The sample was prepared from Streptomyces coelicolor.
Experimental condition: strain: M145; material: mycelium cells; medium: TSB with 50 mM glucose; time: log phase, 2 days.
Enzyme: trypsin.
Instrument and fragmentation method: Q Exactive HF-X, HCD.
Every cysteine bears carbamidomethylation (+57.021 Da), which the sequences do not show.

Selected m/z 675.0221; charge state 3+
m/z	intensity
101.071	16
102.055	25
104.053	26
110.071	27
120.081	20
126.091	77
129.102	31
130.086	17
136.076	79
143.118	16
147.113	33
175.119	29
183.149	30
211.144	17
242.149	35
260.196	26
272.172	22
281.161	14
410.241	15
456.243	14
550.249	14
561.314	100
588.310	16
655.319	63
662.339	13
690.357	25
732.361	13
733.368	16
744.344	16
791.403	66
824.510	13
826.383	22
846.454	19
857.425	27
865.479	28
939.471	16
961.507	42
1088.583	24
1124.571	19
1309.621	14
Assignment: AK(ac)SVLQTEYGLTEPAAFR
Estimated probability: 90%
PTMs: acetylation on K2 | Elemental formula: C91H143N23O29 | Monoisotopic mass: 2022.0422 Da | Precursor mass error: +1.1 ppm | Cleavages seen: 7 of 17 | Neutral mass: 2022.044 Da | Residues the ladder does not order: A1-K2, S3-E8, G10-L11, P14-F17
Ions assigned:
- 175.119: y1
- 561.314: y5
- 281.161: y5++
- 690.357: y6
- 791.403: y7
- 961.507: y9
- 1124.571: y10
- 242.149: b2
- 410.241: b4-H2O
- 101.071: imm(Q)
- 102.055: imm(E)
- 120.081: imm(F)
- 126.091: imm(K(ac)-NH3)
- 136.076: imm(Y)
- 143.118: imm(K(ac))